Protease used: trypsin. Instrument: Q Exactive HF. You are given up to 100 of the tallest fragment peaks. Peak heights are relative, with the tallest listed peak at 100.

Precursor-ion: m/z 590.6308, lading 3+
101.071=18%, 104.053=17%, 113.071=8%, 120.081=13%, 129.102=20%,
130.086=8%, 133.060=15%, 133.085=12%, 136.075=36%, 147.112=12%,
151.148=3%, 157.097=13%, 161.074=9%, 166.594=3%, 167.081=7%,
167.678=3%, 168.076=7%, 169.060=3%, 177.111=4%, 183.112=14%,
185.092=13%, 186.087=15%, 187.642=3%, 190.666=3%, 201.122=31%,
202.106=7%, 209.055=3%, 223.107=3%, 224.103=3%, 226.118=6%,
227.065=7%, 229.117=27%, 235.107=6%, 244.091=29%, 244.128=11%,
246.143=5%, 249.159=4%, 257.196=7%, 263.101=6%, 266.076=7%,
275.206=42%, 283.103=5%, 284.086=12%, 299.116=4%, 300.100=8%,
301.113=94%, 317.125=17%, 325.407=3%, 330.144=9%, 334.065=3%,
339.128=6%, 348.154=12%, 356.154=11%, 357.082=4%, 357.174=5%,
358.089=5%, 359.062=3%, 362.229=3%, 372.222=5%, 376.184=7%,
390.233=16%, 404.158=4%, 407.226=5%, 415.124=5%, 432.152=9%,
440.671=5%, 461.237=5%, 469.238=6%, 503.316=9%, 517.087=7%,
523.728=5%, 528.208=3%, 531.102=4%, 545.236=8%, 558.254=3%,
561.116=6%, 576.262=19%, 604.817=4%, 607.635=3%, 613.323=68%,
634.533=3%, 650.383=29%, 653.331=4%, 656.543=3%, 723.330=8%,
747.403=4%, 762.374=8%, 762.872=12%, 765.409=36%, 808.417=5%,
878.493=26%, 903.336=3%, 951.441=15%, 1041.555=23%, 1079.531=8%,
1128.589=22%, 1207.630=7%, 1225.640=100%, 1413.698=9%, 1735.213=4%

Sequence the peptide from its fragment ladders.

The precursor m/z of 590.6308 at charge 3+ translates to a neutral mass of 1768.871 Da.

Series: y; read from: C-terminus; start: water plus a proton (19.018):
y1 147.112: +128.094 = K
y2 275.206: +128.094 = K
y3 390.233: +115.027 = D
y4 503.316: +113.083 = L/I
y5 650.383: +147.067 = F
y6 765.409: +115.026 = D
y7 878.493: +113.084 = L/I
y8 1041.555: +163.062 = Y
y9 1128.589: +87.034 = S
y10 1225.640: +97.051 = P
y12 1413.698: +188.058 = maybe G + M; order not shown
From: last y ion; to: whole peptide (MH+); difference: 356.18 = an unresolved gap

b series, N-terminal residue first, counted from a proton (1.007):
b2 229.117: +228.110 = maybe D + L/I, or E + V, or M + P; order not shown
b3 357.174: +128.057 = Q
b5 545.236: +188.062 = maybe G + M, or S + T; order not shown

Reading, N- to C-terminus: {228.110}Q{188.062}PSYLDFLDKK (unresolved stretches are given as masses). Read L as L or I.

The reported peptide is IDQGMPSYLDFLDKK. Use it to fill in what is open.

- ID: calculated 228.111, observed 228.110
- GM: calculated 188.062, observed 188.062
Its calculated mass is 1768.871 Da, and the precursor gives 1768.871.

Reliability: 99%
Fragment assignments:
| m/z | ion |
|---|---|
| 101.071 | Imm-Q |
| 104.053 | Imm-M |
| 120.081 | Imm-F |
| 129.102 | y1-H2O |
| 130.086 | y1-NH3 |
| 136.075 | Imm-Y |
| 147.112 | y1 |
| 157.097 | internal PS-CO |
| 167.081 | internal PS-H2O |
| 185.092 | internal PS |
| 186.087 | internal QG |
| 201.122 | a2 |
| 229.117 | b2 |
| 235.107 | internal DF-CO |
| 244.091 | internal DQ |
| 244.128 | internal DK |
| 257.196 | y2-H2O |
| 263.101 | internal DF |
| 275.206 | y2 |
| 301.113 | internal DQG |
| 317.125 | internal QGM |
| 330.144 | internal PSY-H2O |
| 348.154 | internal PSY |
| 357.174 | b3 |
| 372.222 | y3-H2O |
| 376.184 | internal LDF |
| 390.233 | y3 |
| 432.152 | internal DQGM |
| 461.237 | internal PSYL |
| 503.316 | y4 |
| 528.208 | b5-NH3 |
| 545.236 | b5 |
| 576.262 | internal PSYLD |
| 613.323 | y10²⁺ |
| 650.383 | y5 |
| 723.330 | internal PSYLDF |
| 747.403 | y6-H2O |
| 762.374 | y13-H2O²⁺ |
| 762.872 | y13-NH3²⁺ |
| 765.409 | y6 |
| 878.493 | y7 |
| 1041.555 | y8 |
| 1128.589 | y9 |
| 1207.630 | y10-H2O |
| 1225.640 | y10 |
| 1413.698 | y12 |